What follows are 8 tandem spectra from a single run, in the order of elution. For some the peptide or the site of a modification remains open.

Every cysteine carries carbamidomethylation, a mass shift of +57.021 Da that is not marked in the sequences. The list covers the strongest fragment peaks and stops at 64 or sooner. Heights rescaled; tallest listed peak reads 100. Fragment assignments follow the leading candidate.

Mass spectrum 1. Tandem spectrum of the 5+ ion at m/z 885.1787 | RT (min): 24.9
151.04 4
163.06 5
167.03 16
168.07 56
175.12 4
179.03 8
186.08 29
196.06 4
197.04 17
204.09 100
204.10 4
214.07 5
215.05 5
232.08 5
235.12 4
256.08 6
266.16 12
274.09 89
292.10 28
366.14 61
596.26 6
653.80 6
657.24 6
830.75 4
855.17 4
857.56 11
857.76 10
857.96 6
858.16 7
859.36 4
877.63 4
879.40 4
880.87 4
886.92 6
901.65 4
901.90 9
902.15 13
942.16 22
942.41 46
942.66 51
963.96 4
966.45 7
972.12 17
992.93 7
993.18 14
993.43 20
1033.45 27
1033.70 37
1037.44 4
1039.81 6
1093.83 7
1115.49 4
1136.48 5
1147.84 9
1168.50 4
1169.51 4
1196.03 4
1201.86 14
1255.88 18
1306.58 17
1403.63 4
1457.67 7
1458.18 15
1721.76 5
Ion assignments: none
Best candidate: not identified
Measured neutral mass: 4420.857 Da

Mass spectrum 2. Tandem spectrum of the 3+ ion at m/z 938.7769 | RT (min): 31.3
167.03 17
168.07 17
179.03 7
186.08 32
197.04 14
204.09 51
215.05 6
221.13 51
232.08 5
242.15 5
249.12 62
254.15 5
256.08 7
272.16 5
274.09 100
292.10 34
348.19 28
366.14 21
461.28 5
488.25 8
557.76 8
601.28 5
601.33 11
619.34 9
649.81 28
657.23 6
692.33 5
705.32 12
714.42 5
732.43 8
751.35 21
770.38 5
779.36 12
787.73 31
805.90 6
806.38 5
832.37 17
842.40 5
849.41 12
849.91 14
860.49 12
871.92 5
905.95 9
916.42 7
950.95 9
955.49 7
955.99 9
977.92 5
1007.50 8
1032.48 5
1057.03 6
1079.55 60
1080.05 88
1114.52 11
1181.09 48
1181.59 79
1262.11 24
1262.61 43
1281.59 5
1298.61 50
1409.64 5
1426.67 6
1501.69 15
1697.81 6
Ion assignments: y6 = 692.33 | y7 = 779.36 | y8 = 916.42 | y10 = 1114.52 | y10++ = 557.76 | y11++ = 601.28 | y12 = 1298.61 | y12++ = 649.81 | y13 = 1426.67 | y14++ = 770.38 | y15++ = 805.90 | y16 = 1697.81 | y16++ = 849.41 | y17++ = 905.95 | y18++ = 955.49 | b2 = 249.12 | b3 = 348.19 | b4 = 461.28 | b6 = 619.34 | b7 = 732.43 | b8 = 860.49 | y12-NH3 = 1281.59 | y13-NH3 = 1409.64 | y13-NH3++ = 705.32 | b6-H2O = 601.33 | b7-H2O = 714.42 | a2 = 221.13 | HexNAc-2H2O = 168.07 | HexNAc-H2O = 186.08 | HexNAc = 204.09 | NeuAc-H2O = 274.09 | NeuAc = 292.10 | HexHexNAc = 366.14 | HexHexNAcNeuAc = 657.23 | Y1+++ = 787.73 | Y0++ = 1079.55 | Y1++ = 1181.09 | int LQ = 242.15 | int LSA-H2O = 254.15 | int LSA = 272.16 | y16++ isotope = 849.91 | y18++ isotope = 955.99 | Y0++ isotope = 1080.05 | Y1++ isotope = 1181.59
Best candidate: TFVLSALQPSPTHSSSNTQR, carrying O-linked sugar of composition HexNAc1Hex1NeuAc1 (+656.228 Da) at an undetermined site (prob. 90%)
Measured neutral mass: 2813.309 Da

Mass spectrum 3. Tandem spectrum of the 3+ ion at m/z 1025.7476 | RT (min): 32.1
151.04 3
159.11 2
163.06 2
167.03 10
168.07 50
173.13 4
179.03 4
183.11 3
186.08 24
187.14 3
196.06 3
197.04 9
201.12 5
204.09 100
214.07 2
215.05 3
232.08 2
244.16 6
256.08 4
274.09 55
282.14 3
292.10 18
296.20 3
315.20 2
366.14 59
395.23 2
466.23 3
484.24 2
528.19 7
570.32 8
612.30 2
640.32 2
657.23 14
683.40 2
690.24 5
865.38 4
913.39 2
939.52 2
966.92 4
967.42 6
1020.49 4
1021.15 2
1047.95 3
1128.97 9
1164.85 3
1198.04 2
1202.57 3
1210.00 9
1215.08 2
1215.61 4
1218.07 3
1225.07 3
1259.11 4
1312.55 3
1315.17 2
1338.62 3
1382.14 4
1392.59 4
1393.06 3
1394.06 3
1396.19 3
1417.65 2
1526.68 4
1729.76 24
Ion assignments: none
Best candidate: unidentified
Measured neutral mass: 3074.221 Da

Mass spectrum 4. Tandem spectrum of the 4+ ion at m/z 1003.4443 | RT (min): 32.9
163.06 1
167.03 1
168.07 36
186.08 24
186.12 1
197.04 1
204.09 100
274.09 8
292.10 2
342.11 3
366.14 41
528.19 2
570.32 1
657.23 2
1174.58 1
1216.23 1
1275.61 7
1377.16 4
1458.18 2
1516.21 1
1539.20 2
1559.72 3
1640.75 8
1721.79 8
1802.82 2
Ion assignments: none
Best candidate: unknown
Measured neutral mass: 4009.748 Da

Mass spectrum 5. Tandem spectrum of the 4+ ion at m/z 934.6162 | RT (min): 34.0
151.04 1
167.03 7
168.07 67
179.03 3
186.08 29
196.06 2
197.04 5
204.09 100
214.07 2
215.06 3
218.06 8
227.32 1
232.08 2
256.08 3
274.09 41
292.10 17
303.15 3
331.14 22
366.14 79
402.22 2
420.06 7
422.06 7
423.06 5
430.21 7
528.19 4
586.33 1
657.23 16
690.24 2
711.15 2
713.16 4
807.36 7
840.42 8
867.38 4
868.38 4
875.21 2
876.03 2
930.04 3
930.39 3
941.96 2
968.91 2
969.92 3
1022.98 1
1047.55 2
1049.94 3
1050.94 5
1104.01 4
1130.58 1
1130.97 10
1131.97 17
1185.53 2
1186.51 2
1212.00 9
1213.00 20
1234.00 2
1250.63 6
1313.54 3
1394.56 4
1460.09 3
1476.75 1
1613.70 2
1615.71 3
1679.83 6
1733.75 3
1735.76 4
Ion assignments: none
Best candidate: no peptide assigned
Measured neutral mass: 3734.436 Da

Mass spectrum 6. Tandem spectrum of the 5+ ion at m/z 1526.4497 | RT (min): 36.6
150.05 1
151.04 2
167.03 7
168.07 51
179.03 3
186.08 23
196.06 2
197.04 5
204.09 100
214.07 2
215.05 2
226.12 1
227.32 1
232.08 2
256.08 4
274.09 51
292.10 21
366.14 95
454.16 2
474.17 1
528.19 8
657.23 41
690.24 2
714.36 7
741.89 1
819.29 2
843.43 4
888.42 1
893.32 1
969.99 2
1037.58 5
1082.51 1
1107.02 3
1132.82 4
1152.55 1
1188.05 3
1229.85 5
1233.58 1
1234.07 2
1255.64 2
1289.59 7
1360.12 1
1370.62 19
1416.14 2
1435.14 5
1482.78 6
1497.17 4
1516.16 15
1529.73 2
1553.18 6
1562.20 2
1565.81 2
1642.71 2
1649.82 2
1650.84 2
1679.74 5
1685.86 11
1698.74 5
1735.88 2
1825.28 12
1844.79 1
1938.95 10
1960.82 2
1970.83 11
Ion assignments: none
Best candidate: no peptide assigned
Measured neutral mass: 7627.212 Da

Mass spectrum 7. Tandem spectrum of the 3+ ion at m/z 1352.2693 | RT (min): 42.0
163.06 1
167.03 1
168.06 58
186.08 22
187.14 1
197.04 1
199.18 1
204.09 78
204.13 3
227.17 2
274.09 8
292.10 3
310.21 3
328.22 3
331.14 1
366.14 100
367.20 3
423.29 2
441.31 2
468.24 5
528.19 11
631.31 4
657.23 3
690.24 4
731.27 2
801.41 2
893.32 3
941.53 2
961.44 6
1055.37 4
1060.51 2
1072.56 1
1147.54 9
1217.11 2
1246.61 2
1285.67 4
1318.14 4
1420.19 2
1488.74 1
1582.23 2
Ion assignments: none
Best candidate: no peptide assigned
Measured neutral mass: 4053.786 Da

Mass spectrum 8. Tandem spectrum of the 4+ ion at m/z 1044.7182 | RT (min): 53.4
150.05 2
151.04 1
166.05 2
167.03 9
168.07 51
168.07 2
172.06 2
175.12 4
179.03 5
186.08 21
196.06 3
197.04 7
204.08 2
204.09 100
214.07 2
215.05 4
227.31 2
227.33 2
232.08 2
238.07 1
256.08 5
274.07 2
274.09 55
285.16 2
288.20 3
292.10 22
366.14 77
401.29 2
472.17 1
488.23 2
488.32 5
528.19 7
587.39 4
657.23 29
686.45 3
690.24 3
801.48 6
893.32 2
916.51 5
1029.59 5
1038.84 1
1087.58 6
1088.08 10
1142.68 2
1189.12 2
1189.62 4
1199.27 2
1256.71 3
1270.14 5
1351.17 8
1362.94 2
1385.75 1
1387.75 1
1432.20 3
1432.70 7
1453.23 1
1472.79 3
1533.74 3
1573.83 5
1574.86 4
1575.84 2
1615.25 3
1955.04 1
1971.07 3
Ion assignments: y1 = 175.12 | y2 = 288.20 | y3 = 401.29 | y4 = 488.32 | y5 = 587.39 | y6 = 686.45 | y7 = 801.48 | y8 = 916.51 | y9 = 1029.59 | y10 = 1142.68 | y11 = 1256.71 | y12 = 1385.75 | y13 = 1472.79 | y14 = 1573.83 | b3 = 285.16 | HexNAc-2H2O = 168.07 | HexNAc-H2O = 186.08 | HexNAc = 204.09 | NeuAc-H2O = 274.09 | NeuAc = 292.10 | HexHexNAc = 366.14 | Hex2HexNAc = 528.19 | HexHexNAcNeuAc = 657.23 | Y1++ = 1087.58 | Y2++ = 1189.12 | Y3++ = 1270.14 | Y4++ = 1351.17 | Y5++ = 1432.20 | Y0 = 1971.07 | Y1++ isotope = 1088.08 | Y2++ isotope = 1189.62 | Y5++ isotope = 1432.70
Best candidate: AVN(HexNAc4Hex5NeuAc2)ITSENLIDDVVSLIR (prob. 90%)
Formula: C169H283N29O91
Precursor mass error: +0.7 ppm
Share of listed intensity explained: 85%
Measured neutral mass: 4174.844 Da

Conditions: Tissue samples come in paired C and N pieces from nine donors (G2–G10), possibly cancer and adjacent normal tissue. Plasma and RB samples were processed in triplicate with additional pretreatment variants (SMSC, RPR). Experimental condition: material: plasma. Proteins were proteolysed with trypsin. Method used for fragmentation: HCD.